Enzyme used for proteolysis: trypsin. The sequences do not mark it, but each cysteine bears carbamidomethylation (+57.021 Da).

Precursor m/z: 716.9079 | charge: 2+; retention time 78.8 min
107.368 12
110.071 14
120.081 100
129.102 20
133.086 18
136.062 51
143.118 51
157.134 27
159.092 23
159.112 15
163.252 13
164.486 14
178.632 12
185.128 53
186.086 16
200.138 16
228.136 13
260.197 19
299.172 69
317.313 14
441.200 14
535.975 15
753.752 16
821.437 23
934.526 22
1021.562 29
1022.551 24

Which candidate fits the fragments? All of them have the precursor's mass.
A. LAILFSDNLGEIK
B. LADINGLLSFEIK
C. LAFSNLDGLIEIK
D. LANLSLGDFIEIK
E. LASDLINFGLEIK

LANLSLGDFIEIK, option D.

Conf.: very high, 99%
Peaks accounted for: imm(F) (120.081); y1-H2O (129.102); a2 (157.134); b2 (185.128); int AN (186.086); int NL-CO (200.138); int NL (228.136); y2 (260.197); b3 (299.172); y7 (821.437); y8 (934.526); y9 (1021.562); y9 isotope (1022.551)